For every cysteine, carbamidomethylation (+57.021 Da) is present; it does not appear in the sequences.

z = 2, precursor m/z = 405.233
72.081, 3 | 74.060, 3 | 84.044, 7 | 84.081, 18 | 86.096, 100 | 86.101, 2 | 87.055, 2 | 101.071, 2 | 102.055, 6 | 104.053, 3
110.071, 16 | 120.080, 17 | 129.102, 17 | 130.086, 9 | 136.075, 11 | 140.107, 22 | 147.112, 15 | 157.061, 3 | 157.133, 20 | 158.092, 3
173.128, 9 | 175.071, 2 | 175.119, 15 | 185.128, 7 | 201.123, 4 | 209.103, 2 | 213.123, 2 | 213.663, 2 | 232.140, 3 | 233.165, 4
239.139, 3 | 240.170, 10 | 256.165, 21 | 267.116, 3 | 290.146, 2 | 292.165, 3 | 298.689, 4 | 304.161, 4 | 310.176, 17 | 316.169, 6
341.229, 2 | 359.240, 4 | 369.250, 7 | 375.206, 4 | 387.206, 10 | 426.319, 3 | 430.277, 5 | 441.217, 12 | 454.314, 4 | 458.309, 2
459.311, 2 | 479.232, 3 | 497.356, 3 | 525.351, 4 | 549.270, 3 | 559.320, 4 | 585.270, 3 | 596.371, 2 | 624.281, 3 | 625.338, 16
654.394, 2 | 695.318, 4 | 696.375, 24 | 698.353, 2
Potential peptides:
1) IAALFM(ox)K 95%
PTMs: oxidation on M6
Calculated monoisotopic mass: 808.4517 Da
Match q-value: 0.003
Taxon: Homo sapiens
Measured neutral mass: 808.451 Da
Order not fixed by the main ion series: F5-M6
Assigned peaks: imm(K-NH3) 84.081 | imm(L/I) 86.096 | imm(M) 104.053 | imm(F) 120.080 | y1-H2O 129.102 | y1-NH3 130.086 | y1 147.112 | a2 157.133 | b2 185.128 | b3 256.165 | b4 369.250 | y3 441.217 | int(ALFM(ox)) 479.232 | y5 625.338 | y6 696.375

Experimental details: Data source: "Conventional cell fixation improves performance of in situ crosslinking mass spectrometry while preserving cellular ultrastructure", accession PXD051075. The study's record names Escherichia coli and Homo sapiens. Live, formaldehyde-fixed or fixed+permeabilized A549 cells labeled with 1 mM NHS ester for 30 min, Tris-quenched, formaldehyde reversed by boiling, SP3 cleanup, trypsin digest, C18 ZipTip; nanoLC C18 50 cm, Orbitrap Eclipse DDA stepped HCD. The sample: strain: A549; material: cells; treatment: no fixation; dose: 1 mM labeling reagent; time: 30 min labeling; medium: Ham's F-12K with 10% FBS. Protease used: trypsin. The measurements used Orbitrap Eclipse as the mass spectrometer and HCD for fragmentation.